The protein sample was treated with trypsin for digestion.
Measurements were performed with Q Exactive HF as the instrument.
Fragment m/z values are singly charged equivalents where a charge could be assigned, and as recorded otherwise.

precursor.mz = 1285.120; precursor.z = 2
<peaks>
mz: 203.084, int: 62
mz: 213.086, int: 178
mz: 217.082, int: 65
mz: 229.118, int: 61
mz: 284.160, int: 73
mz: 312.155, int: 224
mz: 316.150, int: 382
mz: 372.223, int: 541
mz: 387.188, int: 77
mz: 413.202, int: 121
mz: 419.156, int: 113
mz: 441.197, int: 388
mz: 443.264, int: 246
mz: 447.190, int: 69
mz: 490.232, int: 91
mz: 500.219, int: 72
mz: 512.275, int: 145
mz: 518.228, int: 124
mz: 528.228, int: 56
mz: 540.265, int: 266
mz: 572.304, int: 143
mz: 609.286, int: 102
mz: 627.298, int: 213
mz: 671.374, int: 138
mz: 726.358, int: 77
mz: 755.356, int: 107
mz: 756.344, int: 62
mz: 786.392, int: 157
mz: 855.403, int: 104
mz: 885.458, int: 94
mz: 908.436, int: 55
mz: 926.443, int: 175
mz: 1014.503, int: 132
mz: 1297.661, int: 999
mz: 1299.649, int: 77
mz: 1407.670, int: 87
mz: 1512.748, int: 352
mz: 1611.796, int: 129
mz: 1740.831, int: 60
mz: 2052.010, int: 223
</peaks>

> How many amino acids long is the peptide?
Peptide length = 25 residues.

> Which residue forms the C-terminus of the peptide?
K = lysine.

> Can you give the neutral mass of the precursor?
2568.225 Da; that is (m/z − 1.00728) times 2.

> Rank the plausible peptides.
TDVMAPDVEVSQPSVEVDVEAPGAK (confidence 99%)

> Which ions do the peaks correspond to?
372.223  y4
443.264  y5
572.304  y6
671.374  y7
786.392  y8
885.458  y9
1014.503  y10
1297.661  y13
1512.748  y15
1611.796  y16
2052.010  y20
217.082  b2
316.150  b3
447.190  b4
518.228  b5
500.219  b5-18
490.232  a5
203.084  MA internal
213.086  PD internal
229.118  VE internal
284.160  PSV internal
312.155  PDV internal
413.202  PSVE internal
441.197  PDVE internal
540.265  PDVEV internal
627.298  PDVEVS internal

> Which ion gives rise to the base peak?
The peak at m/z 1297.661 comes from y13, that is, the last 13 residues (PSVEVDVEAPGAK), charge 1+.

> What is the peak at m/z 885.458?
Peak m/z 885.458 -> y9: the last 9 residues (VDVEAPGAK), charge 1+.

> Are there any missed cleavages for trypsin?
No missed cleavages.